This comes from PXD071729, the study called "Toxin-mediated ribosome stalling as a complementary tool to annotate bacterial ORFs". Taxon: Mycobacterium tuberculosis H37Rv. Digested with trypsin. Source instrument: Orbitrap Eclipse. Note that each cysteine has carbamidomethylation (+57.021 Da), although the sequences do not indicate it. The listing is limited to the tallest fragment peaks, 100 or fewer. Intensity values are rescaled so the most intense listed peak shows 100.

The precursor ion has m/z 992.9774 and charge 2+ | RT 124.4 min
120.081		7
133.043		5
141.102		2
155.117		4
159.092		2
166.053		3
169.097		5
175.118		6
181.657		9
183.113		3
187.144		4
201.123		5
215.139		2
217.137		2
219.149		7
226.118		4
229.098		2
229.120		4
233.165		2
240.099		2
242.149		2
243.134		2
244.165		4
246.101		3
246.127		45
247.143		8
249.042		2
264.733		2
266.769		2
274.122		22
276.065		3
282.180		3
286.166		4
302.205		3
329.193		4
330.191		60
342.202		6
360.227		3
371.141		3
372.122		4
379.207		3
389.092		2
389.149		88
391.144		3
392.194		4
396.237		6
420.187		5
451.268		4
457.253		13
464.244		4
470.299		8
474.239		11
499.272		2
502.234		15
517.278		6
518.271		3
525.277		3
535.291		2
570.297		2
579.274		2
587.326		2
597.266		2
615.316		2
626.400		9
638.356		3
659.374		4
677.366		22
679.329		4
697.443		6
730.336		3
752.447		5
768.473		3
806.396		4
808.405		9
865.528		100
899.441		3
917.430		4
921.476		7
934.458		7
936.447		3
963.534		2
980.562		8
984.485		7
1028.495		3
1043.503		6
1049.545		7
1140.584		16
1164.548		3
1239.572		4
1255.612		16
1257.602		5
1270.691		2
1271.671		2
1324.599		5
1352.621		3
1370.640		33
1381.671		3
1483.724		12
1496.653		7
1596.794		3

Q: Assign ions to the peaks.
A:
ion	m/z
a1	133.04
int(PA-CO)	141.10
int(PA)	169.10
int(LD-CO)	201.12
int(LD)	229.12
int(ALG)	242.15
a2	246.13
b2	274.12
int(DC)	276.07
int(PAL)	282.18
y3	302.21
int(LDL)	342.20
b3-H2O	371.14
b3	389.15
int(PAAR)	396.24
y5	470.30
a4	474.24
b4	502.23
a5	587.33
b5	615.32
y6	626.40
y7	697.44
y8	768.47
y9	865.53
y10-NH3	963.53
y10	980.56
y11	1140.58
y12	1255.61
y13-H2O	1352.62
y13	1370.64
y14	1483.72
y15	1596.79

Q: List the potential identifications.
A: CLDLLDDCDPAARPALGL
ID confidence: 99%
Other possibilities: n/a
Another precursor seems to contribute: VFIMGDCDQLMPEYLR, 2+, precursor 993.96. Ions: y1 175.12, b2 247.14, b3 360.23, y3 451.27, y5 677.37, y6 808.41, y8 1049.55, y10 1324.60, y12 1496.65